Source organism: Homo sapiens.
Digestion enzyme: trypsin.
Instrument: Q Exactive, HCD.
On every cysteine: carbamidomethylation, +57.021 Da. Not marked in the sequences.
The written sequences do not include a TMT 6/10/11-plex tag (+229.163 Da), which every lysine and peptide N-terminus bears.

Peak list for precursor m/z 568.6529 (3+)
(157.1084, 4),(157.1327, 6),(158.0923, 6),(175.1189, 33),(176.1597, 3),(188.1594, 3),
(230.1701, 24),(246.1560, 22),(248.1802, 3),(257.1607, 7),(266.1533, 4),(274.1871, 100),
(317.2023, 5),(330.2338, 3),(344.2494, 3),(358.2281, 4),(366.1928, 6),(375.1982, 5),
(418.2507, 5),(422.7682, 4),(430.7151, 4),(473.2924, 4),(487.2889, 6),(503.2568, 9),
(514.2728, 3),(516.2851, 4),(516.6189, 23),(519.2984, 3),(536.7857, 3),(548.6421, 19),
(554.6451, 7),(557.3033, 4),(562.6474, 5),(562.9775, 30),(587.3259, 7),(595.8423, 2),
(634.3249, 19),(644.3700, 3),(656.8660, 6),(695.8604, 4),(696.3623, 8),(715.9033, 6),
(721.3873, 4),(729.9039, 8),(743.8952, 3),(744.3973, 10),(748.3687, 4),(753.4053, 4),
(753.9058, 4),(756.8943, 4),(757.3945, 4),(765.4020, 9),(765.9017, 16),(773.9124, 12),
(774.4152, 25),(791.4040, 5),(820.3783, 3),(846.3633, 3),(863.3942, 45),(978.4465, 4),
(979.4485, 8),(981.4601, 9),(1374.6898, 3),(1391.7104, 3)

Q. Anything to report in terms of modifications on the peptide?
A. No, none.

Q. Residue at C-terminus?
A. Arginine, written R.

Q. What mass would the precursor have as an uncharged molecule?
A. 1702.937 Da; that is (m/z − 1.00728) times 3.

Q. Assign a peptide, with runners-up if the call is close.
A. QKEEAEREAR, high

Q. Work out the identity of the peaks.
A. y1 = 175.1189 | precursor-17^3+ = 562.9775 | intact tag = 230.1701 | y2 = 246.1560 | b8^2+ = 729.9039 | b6^2+ = 587.3259 | y1-17 = 158.0923 | b4^2+ = 487.2889 | b7-17^2+ = 656.8660 | y6^2+ = 366.1928 | precursor-18^3+ = 562.6474 | y3 = 375.1982 | y4^2+ = 266.1533 | b1 = 358.2281 | b8-17^2+ = 721.3873 | y7^2+ = 430.7151 | y1-18 = 157.1084 | b3^2+ = 422.7682 | a1 = 330.2338 | y4-17 = 514.2728

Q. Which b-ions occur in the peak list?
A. b1, b3, b4, b6 and b8.

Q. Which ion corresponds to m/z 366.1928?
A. m/z 366.1928: y6^2+, the last 6 residues (AEREAR), charge 2+.

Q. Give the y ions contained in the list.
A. y1, y2, y3, y4, y6 and y7.

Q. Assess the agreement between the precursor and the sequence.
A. That is an error of 0.0 ppm, since the calculated m/z is 568.6529.